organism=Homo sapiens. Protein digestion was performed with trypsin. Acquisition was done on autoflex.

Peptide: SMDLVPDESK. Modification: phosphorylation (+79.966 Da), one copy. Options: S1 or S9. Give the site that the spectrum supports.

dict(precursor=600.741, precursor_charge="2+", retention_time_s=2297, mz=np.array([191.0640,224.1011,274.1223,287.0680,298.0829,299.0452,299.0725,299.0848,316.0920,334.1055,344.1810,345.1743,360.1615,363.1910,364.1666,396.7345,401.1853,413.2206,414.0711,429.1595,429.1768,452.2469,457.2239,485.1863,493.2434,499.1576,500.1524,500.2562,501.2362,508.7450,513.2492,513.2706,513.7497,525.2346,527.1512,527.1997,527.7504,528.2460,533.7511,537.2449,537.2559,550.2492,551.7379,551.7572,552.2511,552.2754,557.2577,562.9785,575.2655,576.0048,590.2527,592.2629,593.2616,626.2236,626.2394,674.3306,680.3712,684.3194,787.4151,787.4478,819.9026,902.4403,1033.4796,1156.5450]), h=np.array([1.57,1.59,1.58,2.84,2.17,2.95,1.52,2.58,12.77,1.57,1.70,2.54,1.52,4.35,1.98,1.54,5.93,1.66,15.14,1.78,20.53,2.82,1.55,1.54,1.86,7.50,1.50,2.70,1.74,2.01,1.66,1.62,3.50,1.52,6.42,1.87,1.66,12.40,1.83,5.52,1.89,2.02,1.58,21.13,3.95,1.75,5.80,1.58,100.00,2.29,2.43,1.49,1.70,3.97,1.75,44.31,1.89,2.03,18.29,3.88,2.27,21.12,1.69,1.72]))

Site assignment: S1 (S(+79.97)MDLVPDESK). The modification must be on S1, not on S9, to fit y5 at 575.2655, y6 at 674.3306 and y8 at 902.4403.

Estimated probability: 99%
Fragment matches: 363.19 is y3; 575.27 is y5; 674.33 is y6; 787.42 is y7; 902.44 is y8; 1033.48 is y9; 299.05 is b2; 414.07 is b3; 527.15 is b4; 626.22 is b5; 345.17 is y3-H2O; 557.26 is y5-H2O; 316.09 is b3-H3PO4; 429.18 is b4-H3PO4; 528.25 is b5-H3PO4; 499.16 is a4; 551.76 is parent-H3PO4++; 429.16 is int(PDES)